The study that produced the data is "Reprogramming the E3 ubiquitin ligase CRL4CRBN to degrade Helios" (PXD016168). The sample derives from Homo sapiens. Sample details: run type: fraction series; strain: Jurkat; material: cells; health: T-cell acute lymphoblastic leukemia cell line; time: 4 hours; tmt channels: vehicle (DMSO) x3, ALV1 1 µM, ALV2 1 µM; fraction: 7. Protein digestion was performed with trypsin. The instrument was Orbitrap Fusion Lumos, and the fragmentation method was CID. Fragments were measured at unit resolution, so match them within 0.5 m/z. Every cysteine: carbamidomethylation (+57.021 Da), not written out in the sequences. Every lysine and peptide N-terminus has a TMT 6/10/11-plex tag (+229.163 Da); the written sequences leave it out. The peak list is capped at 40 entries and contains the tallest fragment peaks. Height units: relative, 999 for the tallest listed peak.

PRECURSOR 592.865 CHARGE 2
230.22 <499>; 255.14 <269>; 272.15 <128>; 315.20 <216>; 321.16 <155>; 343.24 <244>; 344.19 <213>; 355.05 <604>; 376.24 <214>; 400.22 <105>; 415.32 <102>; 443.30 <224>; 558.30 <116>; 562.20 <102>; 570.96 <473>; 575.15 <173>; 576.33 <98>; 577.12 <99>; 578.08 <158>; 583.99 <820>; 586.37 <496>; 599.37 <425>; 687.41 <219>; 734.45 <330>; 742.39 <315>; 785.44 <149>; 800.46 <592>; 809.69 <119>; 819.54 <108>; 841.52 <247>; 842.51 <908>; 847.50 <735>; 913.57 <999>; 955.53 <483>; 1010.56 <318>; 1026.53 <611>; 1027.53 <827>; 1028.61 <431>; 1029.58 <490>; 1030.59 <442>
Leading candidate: IGGETLLPR (prob. 0.99)
Elemental formula: C50[13C]4H94N13[15N]O15
Matched intensity: 42%
Bond coverage: 7 of 8
Protein match: Protein MCM10 homolog (MCM10, Q7L590)
Protein positions: 855-863
Order taken from the database: G3-E4
What each peak is: y2 (272.15); y5 (599.37); y7 (785.44); y8 (842.51); b1 (343.24); b2 (400.22); b4 (586.37); b5 (687.41); b6 (800.46); b7 (913.57); b8 (1010.56); y2-NH3 (255.14); a1 (315.20); a4 (558.30); precursor-H2O 2+ (583.99)